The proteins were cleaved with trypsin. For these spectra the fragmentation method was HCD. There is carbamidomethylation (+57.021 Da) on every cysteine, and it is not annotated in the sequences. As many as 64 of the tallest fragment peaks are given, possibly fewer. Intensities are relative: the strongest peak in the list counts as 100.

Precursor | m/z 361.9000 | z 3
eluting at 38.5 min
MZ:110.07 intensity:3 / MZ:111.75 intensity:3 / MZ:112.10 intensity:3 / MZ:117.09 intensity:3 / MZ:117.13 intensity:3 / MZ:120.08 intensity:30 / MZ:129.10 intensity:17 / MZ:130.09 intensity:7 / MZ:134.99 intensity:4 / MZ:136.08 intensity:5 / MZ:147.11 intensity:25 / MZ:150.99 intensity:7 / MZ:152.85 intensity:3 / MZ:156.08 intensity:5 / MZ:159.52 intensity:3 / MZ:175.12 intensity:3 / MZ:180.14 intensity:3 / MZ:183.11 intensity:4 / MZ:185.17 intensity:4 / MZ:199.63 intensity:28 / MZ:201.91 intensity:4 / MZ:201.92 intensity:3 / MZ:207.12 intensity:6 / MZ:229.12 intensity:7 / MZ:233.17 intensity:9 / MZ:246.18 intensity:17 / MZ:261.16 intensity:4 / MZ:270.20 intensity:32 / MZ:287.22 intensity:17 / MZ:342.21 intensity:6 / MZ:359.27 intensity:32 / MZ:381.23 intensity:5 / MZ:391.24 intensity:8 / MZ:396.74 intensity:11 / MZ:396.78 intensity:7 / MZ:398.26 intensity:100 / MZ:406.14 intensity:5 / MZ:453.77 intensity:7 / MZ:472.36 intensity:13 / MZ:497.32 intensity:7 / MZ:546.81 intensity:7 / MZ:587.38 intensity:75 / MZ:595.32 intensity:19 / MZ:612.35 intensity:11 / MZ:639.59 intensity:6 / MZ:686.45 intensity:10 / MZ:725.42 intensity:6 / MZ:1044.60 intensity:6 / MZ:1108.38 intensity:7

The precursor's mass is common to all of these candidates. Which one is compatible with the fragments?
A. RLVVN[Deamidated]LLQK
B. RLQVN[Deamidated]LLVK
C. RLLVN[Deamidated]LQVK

Option B: RLQVN[Deamidated]LLVK. Totals of matched b and y ions: 2 for A, 12 for B and 3 for C.

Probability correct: 0.90
Ions assigned:
y1-18 129.10
y1-17 130.09
y1 147.11
y3^2+ 180.14
b3^2+ 199.63
internal N[Deamidated]L 229.12
y2 246.18
b2 270.20
internal N[Deamidated]LL 342.21
y3 359.27
b3-17 381.23
b3 398.26
y4 472.36
b4 497.32
y5 587.38
b5-17 595.32
b5 612.35
y6 686.45